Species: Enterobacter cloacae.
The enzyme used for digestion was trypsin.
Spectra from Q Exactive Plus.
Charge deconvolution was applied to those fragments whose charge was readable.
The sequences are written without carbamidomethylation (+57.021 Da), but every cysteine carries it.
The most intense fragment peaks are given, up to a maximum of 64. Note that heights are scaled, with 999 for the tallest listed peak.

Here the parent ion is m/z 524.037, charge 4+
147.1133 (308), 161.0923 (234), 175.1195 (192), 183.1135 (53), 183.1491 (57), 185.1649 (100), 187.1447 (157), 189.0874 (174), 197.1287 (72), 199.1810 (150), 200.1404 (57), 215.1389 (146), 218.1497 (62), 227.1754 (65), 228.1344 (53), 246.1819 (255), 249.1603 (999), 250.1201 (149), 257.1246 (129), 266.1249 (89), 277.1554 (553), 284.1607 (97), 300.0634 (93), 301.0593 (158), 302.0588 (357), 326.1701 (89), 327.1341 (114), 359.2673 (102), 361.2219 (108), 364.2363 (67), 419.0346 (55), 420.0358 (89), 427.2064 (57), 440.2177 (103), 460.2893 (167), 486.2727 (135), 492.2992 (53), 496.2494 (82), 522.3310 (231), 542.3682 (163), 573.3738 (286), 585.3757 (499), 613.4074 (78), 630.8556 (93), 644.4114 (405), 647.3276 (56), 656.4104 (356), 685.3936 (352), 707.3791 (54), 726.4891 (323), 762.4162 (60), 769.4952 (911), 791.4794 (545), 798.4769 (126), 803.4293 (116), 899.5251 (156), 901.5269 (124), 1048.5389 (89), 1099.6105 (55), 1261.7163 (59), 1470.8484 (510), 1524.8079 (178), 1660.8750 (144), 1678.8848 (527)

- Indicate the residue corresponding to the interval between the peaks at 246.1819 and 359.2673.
  The match is leucine or isoleucine (L/I): gap 113.0854, residue mass 113.0841.

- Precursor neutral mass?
  M = (m/z − 1.00728) × 4 = 2092.119 Da.

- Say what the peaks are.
  y14 at 1678.8848 | y5 at 685.3936 | y1 at 147.1133 | y2 at 246.1819 | a2 at 161.0923 | y4 at 522.3310 | y13-NH3 at 1524.8079 | b2 at 189.0874 | y7 at 899.5251 | y14-H2O at 1660.8750 | y6 at 798.4769 | internal LYY at 440.2177 | y3 at 359.2673 | b3-H2O at 284.1607 | b10-NH3 at 1048.5389 | internal LIH at 364.2363 | y13-H2O++ at 762.4162 | y9 at 1099.6105

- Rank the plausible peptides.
  * STLIHQGEKAETLYYIVK | confident, 99%

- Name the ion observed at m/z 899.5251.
  m/z 899.5251 is y7: the last 7 residues (TLYYIVK), charge 1+.

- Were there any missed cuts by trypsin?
  missed=1; after K9.

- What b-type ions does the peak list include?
  b2.

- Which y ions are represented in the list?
  y1, y2, y3, y4, y5, y6, y7, y9 and y14.